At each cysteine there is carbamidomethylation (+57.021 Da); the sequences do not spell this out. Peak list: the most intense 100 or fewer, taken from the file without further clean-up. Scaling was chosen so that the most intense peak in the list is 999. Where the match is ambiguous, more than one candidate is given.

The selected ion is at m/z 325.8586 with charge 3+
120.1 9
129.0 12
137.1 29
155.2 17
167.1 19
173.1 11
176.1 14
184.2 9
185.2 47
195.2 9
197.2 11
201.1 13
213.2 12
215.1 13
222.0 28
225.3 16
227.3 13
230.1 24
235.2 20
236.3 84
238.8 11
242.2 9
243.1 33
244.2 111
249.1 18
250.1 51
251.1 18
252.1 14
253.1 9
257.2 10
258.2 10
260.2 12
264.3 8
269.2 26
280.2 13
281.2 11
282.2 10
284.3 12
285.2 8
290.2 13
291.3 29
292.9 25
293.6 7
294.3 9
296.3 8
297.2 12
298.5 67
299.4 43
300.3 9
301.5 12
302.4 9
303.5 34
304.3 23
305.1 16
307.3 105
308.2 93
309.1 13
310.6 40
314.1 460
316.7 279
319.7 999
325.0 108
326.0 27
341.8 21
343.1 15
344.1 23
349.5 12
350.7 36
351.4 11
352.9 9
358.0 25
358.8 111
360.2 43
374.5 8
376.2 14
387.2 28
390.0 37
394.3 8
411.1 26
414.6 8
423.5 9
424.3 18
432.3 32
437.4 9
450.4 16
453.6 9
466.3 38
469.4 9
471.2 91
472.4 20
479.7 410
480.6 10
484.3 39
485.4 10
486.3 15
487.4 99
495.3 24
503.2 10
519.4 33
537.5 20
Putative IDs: {"QMTQPVK[Label:13C(6)15N(2)]K[Label:13C(6)15N(2)]": 0.99}
Mods: a heavy SILAC label on K7 and a heavy SILAC label on K8 | Elemental formula: C29[13C]12H74N8[15N]4O12S | Theoretical neutral mass: 974.5554 Da | Precursor error: -1.4 ppm | Share of listed intensity explained: 33% | Order not shown by the fragments: Q1-M2, T3-Q4, P5-V6
Ion assignments: b4-H2O++ = 236.3 | y4++ = 244.2 | y2+ = 291.3 | p-H2O+++ = 319.7 | y6++ = 358.8 | b4-H2O+ = 471.2 | y4+ = 487.4

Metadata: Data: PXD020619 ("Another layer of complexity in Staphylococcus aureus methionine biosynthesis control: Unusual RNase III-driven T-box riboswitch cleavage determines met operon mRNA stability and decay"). Biological source: Staphylococcus aureus subsp. aureus str. Newman. Enzyme used for proteolysis: trypsin. The fragments were produced by CID. Fragment m/z values are accurate only to about 0.5.